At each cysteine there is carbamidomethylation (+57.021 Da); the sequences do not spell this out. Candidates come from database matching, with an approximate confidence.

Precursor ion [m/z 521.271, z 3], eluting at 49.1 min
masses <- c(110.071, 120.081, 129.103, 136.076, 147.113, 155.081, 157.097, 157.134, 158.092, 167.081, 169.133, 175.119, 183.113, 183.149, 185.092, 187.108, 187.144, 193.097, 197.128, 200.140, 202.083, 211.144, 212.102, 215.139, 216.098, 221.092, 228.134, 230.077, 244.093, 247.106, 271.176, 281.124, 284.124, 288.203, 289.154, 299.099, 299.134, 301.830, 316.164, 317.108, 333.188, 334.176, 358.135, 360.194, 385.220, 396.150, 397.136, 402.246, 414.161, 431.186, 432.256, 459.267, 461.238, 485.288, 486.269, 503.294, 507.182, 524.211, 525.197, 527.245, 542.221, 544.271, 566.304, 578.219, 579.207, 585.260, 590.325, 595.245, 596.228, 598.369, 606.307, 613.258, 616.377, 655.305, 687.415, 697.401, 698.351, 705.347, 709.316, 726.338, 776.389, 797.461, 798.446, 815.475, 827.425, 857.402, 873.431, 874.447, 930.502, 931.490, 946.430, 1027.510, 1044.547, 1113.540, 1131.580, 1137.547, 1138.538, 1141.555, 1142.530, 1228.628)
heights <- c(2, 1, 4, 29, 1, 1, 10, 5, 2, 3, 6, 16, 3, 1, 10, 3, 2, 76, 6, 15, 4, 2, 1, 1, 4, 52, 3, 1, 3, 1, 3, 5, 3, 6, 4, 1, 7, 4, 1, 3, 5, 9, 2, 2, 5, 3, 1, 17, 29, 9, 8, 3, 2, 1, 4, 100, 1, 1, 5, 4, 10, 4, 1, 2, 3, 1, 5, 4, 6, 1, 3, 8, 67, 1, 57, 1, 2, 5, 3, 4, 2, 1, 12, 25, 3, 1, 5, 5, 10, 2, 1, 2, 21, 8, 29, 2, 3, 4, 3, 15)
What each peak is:
y1 +R	175.119
y2 +L	288.203
y3 +N	402.246
y4 +T	503.294
y5 +I	616.377
y6 +A	687.415
y7 +Q	815.475
y8 +D	930.502
y9 +N	1044.547
y10 +S	1131.580
y11 +P	1228.628
b2 +GY	221.092
b3 +L	334.176
b9	946.430
y1-NH3	158.092
y2-NH3	271.176
y3-NH3	385.220
y4-H2O	485.288
y4-NH3	486.269
y5-H2O	598.369
y7-H2O	797.461
y7-NH3	798.446
y9-NH3	1027.510
y11-NH3^2+	606.307
b3-H2O	316.164
a2	193.097
PS-CO internal	157.097
PS-H2O internal	167.081
LP-CO internal	183.149
PS internal	185.092
IT-CO internal	187.144
IT-H2O internal	197.128
SN internal	202.083
LP internal	211.144
IT internal	215.139
TN internal	216.098
ND internal	230.077
DQ internal	244.093
PSN-H2O internal	281.124
SND-H2O internal	299.099
PSN internal	299.134
SND internal	317.108
NDQ internal	358.135
PSND internal	414.161
YLPS internal	461.238
PSNDQ internal	542.221
PSNDQA internal	613.258
immonium Y	136.076
Candidate sequences: {"GYLPSNDQAITNLR": "99%"}
Modifications: none
Formula: C67H108N20O23
Theoretical neutral mass: 1560.7896 Da
Explained intensity: 79%
From protein: HAM1-like N-terminal domain-containing protein (SMACR_08338, A0A8S8ZQS4)
Location: 52-65
Residues whose order the peaks leave open: G1-Y2
Probable co-eluting peptide: NLPVYTPADSAVASR/3 at m/z 520.94, with b2 228.134, y3 333.188, y4 432.256, y6 590.325, y8 776.389, y11 1137.547

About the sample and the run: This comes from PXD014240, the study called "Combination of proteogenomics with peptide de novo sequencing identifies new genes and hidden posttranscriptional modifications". This one is from Sordaria macrospora. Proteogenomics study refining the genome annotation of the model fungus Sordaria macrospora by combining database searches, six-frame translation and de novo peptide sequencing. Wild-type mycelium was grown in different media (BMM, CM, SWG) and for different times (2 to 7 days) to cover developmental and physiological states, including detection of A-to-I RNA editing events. Sample details: strain: R19027 (wild type); genotype: wild type; genome: PRJNA391581; material: mycelium; time: 7 days; medium: BMM liquid medium; method: trypsin digestion, pH 8. Digestion: trypsin.